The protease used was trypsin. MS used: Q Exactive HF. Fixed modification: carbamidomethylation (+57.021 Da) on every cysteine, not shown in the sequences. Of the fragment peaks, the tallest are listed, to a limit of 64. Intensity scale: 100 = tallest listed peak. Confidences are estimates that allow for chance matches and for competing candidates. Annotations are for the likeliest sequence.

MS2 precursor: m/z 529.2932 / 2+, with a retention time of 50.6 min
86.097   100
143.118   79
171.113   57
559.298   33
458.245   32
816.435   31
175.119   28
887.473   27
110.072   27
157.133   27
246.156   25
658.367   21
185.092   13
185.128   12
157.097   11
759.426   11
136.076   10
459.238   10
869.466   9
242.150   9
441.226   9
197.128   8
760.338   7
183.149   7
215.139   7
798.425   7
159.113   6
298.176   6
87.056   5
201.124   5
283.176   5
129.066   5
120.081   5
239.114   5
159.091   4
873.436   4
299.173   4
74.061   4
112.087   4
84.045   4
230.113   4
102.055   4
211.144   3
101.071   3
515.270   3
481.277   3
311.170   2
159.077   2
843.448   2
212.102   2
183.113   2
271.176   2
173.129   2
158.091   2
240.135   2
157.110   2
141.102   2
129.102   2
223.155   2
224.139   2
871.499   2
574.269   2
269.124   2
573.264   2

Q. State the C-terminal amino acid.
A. Arginine, written R.

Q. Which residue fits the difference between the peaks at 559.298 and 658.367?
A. They sit 99.069 apart, and that matches valine (V) (residue mass 99.068).

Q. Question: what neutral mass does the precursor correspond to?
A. The expression (m/z − 1.00728) × 2 evaluates to 1056.572 Da.

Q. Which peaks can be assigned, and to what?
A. {"74.061": "immonium T", "86.097": "immonium L/I", "101.071": "internal AG-CO", "112.087": "immonium R-NH3", "129.066": "internal AG", "143.118": "a2+", "157.110": "y1-H2O+", "157.133": "internal LA-CO", "158.091": "y1-NH3+", "159.077": "internal GT", "159.091": "immonium W", "171.113": "b2+", "173.129": "internal TV-CO", "175.119": "y1+", "183.113": "internal TV-H2O", "185.128": "internal LA", "201.124": "internal TV", "212.102": "internal AGT-H2O", "224.139": "b3-H2O+", "230.113": "internal AGT", "242.150": "b3+", "271.176": "a4+", "298.176": "internal VTP", "299.173": "b4+", "441.226": "y3-NH3+", "481.277": "b6-H2O+", "559.298": "y4+", "658.367": "y5+", "798.425": "y7-H2O+", "816.435": "y7+", "869.466": "y8-H2O+", "887.473": "y8+"}

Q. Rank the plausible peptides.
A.
1. GLAGTVTPWR (prob. 99%)

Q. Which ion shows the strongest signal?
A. m/z 86.097 corresponds to immonium L/I, i.e. the immonium ion of leucine or isoleucine.